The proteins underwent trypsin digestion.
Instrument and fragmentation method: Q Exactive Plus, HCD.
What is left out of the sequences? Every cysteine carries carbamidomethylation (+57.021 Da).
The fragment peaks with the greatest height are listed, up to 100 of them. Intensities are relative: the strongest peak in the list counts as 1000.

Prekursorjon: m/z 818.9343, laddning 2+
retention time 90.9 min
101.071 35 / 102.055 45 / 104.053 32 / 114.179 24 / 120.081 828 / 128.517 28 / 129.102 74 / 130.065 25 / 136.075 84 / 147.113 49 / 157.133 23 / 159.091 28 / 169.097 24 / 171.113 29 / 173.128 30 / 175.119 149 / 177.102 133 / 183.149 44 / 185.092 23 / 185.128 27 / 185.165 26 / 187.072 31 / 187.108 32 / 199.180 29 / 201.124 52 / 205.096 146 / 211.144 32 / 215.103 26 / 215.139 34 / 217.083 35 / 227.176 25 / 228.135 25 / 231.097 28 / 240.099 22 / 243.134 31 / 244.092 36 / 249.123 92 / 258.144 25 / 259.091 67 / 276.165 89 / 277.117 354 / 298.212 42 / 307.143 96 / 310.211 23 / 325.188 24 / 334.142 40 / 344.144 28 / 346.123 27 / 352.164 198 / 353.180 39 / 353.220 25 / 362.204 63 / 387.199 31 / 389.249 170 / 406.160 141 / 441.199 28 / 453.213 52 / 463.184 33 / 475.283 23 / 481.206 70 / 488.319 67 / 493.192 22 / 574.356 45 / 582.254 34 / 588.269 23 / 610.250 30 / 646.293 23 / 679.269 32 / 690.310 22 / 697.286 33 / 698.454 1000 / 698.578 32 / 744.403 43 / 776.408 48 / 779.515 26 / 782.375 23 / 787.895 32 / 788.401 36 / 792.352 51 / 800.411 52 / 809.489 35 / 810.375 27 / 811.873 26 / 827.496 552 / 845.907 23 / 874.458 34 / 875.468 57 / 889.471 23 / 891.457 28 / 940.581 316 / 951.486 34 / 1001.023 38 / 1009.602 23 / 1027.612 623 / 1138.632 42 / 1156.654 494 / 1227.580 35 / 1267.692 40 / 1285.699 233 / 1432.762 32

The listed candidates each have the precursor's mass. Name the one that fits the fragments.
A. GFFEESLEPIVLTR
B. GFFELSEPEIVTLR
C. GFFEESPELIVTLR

A, namely GFFEESLEPIVLTR. Matches (b and y ions) = 16 for A, 11 for B and 13 for C.

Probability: 99%
Ion assignments: [(698.454, "y6+"), (120.081, "imm(F)"), (1027.612, "y9+"), (827.496, "y7+"), (1156.654, "y10+"), (277.117, "int. FE"), (940.581, "y8+"), (1285.699, "y11+"), (352.164, "b3+"), (389.249, "y3+"), (175.119, "y1+"), (205.096, "b2+"), (406.160, "int. FEE"), (177.102, "a2+"), (249.123, "int. FE-CO"), (276.165, "y2+"), (481.206, "b4+"), (259.091, "int. EE"), (488.319, "y4+"), (453.213, "a4+"), (201.124, "int. SL"), (792.352, "b7-H2O+"), (102.055, "imm(E)"), (183.149, "int. PI-CO"), (1267.692, "y11-H2O+"), (217.083, "int. ES"), (809.489, "y7-H2O+"), (215.139, "int. LT"), (582.254, "a5+"), (697.286, "b6+"), (1432.762, "y12+"), (211.144, "int. PI"), (679.269, "b6-H2O+"), (243.134, "int. LE"), (173.128, "int. SL-CO"), (610.250, "b5+"), (231.097, "int. EE-CO"), (346.123, "int. EES"), (1009.602, "y9-H2O+"), (310.211, "int. PIV"), (493.192, "int. FEES")]